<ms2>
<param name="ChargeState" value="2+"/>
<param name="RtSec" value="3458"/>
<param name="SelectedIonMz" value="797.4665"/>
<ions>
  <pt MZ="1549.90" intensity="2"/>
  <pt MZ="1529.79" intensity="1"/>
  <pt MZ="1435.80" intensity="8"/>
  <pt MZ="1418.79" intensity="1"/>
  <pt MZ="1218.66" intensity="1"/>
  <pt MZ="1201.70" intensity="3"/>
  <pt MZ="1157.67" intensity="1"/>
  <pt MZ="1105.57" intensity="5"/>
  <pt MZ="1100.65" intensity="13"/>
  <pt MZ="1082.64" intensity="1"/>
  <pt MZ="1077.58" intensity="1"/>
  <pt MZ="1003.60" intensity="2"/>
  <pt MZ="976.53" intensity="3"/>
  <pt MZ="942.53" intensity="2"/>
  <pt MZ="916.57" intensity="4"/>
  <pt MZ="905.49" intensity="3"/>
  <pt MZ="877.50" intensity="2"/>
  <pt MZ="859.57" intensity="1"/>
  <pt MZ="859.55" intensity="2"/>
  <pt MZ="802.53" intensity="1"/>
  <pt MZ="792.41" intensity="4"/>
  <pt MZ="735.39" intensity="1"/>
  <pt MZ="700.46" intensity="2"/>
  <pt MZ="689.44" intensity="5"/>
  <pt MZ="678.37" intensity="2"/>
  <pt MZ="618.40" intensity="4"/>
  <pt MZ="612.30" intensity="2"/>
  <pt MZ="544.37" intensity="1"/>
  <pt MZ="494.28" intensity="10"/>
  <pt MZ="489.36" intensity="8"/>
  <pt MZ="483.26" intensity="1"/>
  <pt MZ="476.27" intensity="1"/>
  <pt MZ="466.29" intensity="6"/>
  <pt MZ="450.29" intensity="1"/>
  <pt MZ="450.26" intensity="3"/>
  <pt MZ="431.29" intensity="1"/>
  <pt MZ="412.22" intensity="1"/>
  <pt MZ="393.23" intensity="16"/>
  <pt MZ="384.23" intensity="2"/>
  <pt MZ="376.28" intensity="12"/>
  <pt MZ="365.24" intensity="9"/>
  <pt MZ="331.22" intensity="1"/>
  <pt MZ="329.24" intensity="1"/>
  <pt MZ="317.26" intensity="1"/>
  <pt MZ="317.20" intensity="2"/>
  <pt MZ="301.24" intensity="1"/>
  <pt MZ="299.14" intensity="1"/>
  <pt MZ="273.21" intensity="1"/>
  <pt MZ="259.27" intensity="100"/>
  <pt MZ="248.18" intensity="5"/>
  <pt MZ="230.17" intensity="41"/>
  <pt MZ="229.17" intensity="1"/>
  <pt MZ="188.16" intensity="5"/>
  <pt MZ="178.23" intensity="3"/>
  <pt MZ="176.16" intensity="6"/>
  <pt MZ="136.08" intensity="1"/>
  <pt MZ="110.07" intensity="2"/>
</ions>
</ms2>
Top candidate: [TMT6plex]-YTPSGGLAELK[TMT6plex] (0.99)
Chemical formula: C67[13C]8H122N14[15N]2O21
Mass error: +0.3 ppm
Intensity explained: 51%
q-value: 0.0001
Neutral mass: 1592.918 Da
Peak assignments: tag ion (230.17) | b(1) (393.23) | y(9) (1100.65) | y(1) (376.28) | b(2) (494.28) | a(1) (365.24) | y(2) (489.36) | a(2) (466.29) | b(9) (1105.57) | y(4) (689.44) | b(6) (792.41) | y(3) (618.40) | y(7) (916.57) | b(7) (905.49) | y(10) (1201.70) | b(8) (976.53) | y(8) (1003.60) | a(7) (877.50) | y(6) (859.55) | b(4) (678.37) | immonium Y (136.08) | PSGGL internal (412.22) | b(2)-H2O (476.27) | y(5) (802.53) | b(10) (1218.66) | y(9)-H2O (1082.64) | PSGG internal (299.14) | PSGGLA internal (483.26) | b(5) (735.39) | a(9) (1077.58)

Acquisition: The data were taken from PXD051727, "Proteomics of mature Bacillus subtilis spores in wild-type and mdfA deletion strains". organism=Bacillus subtilis PY79. Sample conditions: strain: PY79; material: mature spores; extract: high pH reversed-phase peptide fraction; fraction: 4. Proteins were subjected to digestion with trypsin. MS used: Orbitrap Fusion.